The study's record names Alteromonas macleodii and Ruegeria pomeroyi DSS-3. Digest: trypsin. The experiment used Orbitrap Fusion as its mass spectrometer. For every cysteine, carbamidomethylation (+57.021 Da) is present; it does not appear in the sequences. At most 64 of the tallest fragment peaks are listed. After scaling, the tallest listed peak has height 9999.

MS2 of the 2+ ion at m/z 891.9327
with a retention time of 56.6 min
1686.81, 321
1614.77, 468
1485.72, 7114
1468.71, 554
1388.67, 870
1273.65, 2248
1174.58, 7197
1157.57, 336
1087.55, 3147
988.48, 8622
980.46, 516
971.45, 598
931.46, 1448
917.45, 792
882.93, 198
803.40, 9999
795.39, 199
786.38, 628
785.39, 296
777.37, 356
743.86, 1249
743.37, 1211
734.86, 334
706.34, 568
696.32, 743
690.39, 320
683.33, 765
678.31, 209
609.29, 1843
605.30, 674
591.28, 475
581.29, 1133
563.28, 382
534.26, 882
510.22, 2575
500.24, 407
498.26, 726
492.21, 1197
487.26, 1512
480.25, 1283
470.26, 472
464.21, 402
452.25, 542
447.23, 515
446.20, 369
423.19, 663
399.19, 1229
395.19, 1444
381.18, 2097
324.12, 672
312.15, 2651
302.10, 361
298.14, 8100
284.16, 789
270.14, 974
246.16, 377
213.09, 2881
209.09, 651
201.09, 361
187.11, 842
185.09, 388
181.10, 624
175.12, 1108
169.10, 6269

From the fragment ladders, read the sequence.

Taking the precursor at m/z 891.9327 with its charge of 2+, we get a neutral mass of 1781.851 Da.

Starting from water plus a proton (19.018), the y series reads from the C-terminus:
y1 175.12: +156.10 = R
y2 246.16: +71.04 = A
y4 447.23: +201.07 = a gap consistent with N + S
y5 534.26: +87.03 = S
y6 605.30: +71.04 = A
y7 706.34: +101.04 = T
y8 803.40: +97.06 = P
y9 931.46: +128.06 = Q
y10 988.48: +57.02 = G
y11 1087.55: +99.07 = V
y12 1174.58: +87.03 = S
y13 1273.65: +99.07 = V
y14 1388.67: +115.02 = D
y15 1485.72: +97.05 = P
y16 1614.77: +129.05 = E
Last y -> MH+ (whole peptide): 168.09 = a gap consistent with A + P

b ions read from the N-terminal end; the starting point is a proton (1.007):
b2 169.10: +168.09 = a gap consistent with A + P
b3 298.14: +129.04 = E
b4 395.19: +97.05 = P
b5 510.22: +115.03 = D
b6 609.29: +99.07 = V
b7 696.32: +87.03 = S
b8 795.39: +99.07 = V
b10 980.46: +185.07 = a gap consistent with A + N, or G + Q

Sequence with mass gaps: {168.09}EPDVSVGQPTAS{201.07}AR.

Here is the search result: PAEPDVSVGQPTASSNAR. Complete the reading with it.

168.09 = PA (calculated 168.090)
201.07 = SN (calculated 201.075)
Whole peptide: calculated 1781.854 Da, measured 1781.851.

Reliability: high, 99%
Peak assignments: 803.40 is y8 | 988.48 is y10 | 298.14 is b3 | 1174.58 is y12 | 1485.72 is y15 | 169.10 is b2 | 1087.55 is y11 | 213.09 is int PD | 312.15 is int PDV | 510.22 is b5 | 1273.65 is y13 | 609.29 is b6 | 931.46 is y9 | 395.19 is b4 | 743.86 is y15^2 isotope | 399.19 is int PDVS | 743.37 is y15^2 | 492.21 is b5-H2O | 581.29 is a6 | 175.12 is y1 | 270.14 is a3 | 534.26 is y5 | 1388.67 is y14 | 187.11 is int VS | 696.32 is b7 | 498.26 is int PDVSV | 605.30 is y6 | 971.45 is y10-NH3 | 706.34 is y7 | 980.46 is b10 | 447.23 is y4 | 591.28 is b6-H2O | 1614.77 is y16 | 185.09 is int PD-CO | 246.16 is y2 | 201.09 is int AE | 734.86 is y15-NH3^2 | 785.39 is y8-H2O | 678.31 is b7-H2O | 795.39 is b8 | 882.93 is p-H2O^2